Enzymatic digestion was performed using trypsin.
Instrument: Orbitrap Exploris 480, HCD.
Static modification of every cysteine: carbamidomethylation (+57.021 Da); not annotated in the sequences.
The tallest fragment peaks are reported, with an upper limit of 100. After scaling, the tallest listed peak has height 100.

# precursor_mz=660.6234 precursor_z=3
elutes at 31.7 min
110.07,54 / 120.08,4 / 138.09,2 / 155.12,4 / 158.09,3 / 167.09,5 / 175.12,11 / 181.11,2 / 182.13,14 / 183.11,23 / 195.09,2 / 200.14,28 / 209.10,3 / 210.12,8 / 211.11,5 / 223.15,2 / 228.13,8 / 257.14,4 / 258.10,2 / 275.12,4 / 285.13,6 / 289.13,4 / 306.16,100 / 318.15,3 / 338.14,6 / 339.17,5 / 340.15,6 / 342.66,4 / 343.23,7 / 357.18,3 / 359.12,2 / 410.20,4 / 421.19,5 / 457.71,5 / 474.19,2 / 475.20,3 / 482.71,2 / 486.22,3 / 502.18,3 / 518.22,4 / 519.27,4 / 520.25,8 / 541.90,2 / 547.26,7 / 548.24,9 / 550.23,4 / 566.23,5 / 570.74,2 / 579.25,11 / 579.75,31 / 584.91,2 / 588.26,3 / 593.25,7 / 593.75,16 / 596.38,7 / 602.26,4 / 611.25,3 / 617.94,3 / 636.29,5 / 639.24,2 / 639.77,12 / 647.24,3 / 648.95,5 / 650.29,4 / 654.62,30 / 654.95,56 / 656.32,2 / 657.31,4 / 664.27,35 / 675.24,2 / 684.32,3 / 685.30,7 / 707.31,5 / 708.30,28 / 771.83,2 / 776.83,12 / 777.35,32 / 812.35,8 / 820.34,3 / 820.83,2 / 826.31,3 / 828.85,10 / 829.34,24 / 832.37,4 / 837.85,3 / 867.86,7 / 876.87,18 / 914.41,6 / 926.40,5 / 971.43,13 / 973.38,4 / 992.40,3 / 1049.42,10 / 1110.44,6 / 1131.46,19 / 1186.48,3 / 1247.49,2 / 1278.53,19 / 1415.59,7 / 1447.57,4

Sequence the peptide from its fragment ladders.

Taking the precursor at m/z 660.6234 with its charge of 3+, we get a neutral mass of 1978.848 Da.

Reading the y ions from the C-terminus, with water plus a proton (19.018) as the start:
y1 175.12: +156.10 = R
y2 306.16: +131.04 = M
y3 421.19: +115.03 = D
y4 550.23: +129.04 = E
y5 664.27: +114.04 = N
y6 777.35: +113.08 = L/I
y7 914.41: +137.06 = H
y8 971.43: +57.02 = G
y9 1131.46: +160.03 = C(+57.02)
y10 1278.53: +147.07 = F
y11 1415.59: +137.06 = H
From the last y ion to the whole peptide (MH+): 564.27 = an open gap

Reading the b ions from the N-terminus, with a proton (1.007) as the start:
b2 228.13: +227.12 = possibly A + R, or L/I + N, or Q + V (order not shown)
b3 357.18: +129.05 = E

Joining the ladders at b 357.18 and y 1415.59: 208.09 = possibly A + H (order not shown)

Together the steps give <227.12>E<208.09>HFCGHLNEDMR, with each open stretch written as its mass. L is written for L/I.

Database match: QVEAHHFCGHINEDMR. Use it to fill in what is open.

- QV: calculated 227.127, observed 227.12
- AH: calculated 208.096, observed 208.09
Its calculated mass is 1978.853 Da, and the precursor gives 1978.848.

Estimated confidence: very high, 99%
Annotation: Imm-H (110.07); Imm-F (120.08); y1-17 (158.09); int GH-28 (167.09); y1 (175.12); int AH-28 (181.11); int GH (195.09); a2 (200.14); int AH (209.10); b2-18 (210.12); b2-17 (211.11); b2 (228.13); int HF-28 (257.14); int HH (275.12); int HF (285.13); y2-17 (289.13); y2 (306.16); int EAH (338.14); b3-18 (339.17); b3-17 (340.15); b6-18^2 (342.66); b3 (357.18); int NED (359.12); b4-18 (410.20); y3 (421.19); y7^2 (457.71); int EAHH (475.20); y8^2 (486.22); int HFCG (502.18); y13^3 (541.90); b5-18 (547.26); b5-17 (548.24); y4 (550.23); y9^2 (566.23); y14^3 (584.91); b10-18^2 (593.25); b10-17^2 (593.75); b10^2 (602.26); y15^3 (617.94); y10^2 (639.77); y5-17 (647.24); b11-17^2 (650.29); prec-18^3 (654.62); prec-17^3 (654.95); y5 (664.27); b6-18 (684.32); b6-17 (685.30); b12-17^2 (707.31); y11^2 (708.30); b13-17^2 (771.83); y12^2 (776.83); y6 (777.35); y13^2 (812.35); b14-18^2 (828.85); b14-17^2 (829.34); b7-17 (832.37); b14^2 (837.85); y14-18^2 (867.86); y14^2 (876.87); y7 (914.41); y15^2 (926.40); y8 (971.43); b8-17 (992.40); b9-17 (1049.42); y9 (1131.46); b10-17 (1186.48); y10 (1278.53); y11 (1415.59)